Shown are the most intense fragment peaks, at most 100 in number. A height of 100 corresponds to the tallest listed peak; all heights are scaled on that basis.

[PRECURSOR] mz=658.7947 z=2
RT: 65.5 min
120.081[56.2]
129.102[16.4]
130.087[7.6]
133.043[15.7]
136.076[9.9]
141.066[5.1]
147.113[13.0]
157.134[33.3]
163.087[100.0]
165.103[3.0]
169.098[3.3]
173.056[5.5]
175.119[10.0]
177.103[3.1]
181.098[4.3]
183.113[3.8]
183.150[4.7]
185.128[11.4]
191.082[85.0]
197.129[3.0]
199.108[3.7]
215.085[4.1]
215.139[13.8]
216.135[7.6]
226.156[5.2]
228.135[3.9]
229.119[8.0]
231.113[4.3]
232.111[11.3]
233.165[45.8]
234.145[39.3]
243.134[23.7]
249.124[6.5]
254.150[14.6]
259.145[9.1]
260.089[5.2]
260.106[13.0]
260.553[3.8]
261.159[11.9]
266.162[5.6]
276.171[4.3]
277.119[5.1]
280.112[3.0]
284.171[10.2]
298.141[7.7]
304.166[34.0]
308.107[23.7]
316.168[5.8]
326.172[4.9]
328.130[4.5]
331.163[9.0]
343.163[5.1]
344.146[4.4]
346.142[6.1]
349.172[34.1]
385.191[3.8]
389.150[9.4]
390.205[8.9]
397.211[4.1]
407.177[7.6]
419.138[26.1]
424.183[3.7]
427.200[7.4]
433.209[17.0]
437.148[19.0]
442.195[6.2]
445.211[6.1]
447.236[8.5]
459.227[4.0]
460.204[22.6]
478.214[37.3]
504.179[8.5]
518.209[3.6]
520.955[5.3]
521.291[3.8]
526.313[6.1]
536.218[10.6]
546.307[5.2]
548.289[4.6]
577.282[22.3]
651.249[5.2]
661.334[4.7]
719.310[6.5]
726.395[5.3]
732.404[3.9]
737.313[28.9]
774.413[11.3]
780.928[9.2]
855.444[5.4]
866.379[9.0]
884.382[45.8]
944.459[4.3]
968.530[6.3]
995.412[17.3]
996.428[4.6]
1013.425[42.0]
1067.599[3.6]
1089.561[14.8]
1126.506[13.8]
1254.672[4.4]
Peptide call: [+43.0058]-FIEFC[+57.0215]VEDSK
ID confidence: confident
Modified residues: carbamylation on the N-terminus and carbamidomethylation on C5 | Mass error: -0.5 ppm | Intensity explained: 68% | From protein: Prostaglandin E synthase 3 (PTGES3, Q15185) | Residues the ladder does not order: none
Ion assignments:
163.087: a1
191.082: b1
120.081: imm F
884.382: y7
1013.425: y8
234.145: y2
478.214: y4
349.172: y3
304.166: b2
737.313: y6
419.138: int EFC[+57.0215]-H2O
243.134: int IE
308.107: int FC[+57.0215]
460.204: y4-H2O
577.282: y5
437.148: int EFC[+57.0215]
995.412: y8-H2O
433.209: b3
129.102: y1-H2O
133.043: imm C(cam)
215.139: int IE-CO
1126.506: y9
147.113: y1
260.106: int C[+57.0215]V
232.111: int C[+57.0215]V-CO
536.218: int EFC[+57.0215]V
389.150: int C[+57.0215]VE
866.379: y7-H2O
331.163: y3-H2O
390.205: int IEF
504.179: int C[+57.0215]VED
229.119: int VE
407.177: int FC[+57.0215]V
216.135: y2-H2O
130.087: y1-NH3
719.310: y6-H2O
249.124: int EF-CO
277.119: int EF
344.146: int VED
276.171: a2
280.112: int FC[+57.0215]-CO

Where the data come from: The material is from Homo sapiens. Sample details: clinical group: histologically normal; time: adult; material: monocytes; extract: basic reversed-phase peptide fractionation; method: basic reversed-phase fractionation, LTQ Orbitrap Elite; fraction: 10. Ion dissociation was performed by HCD.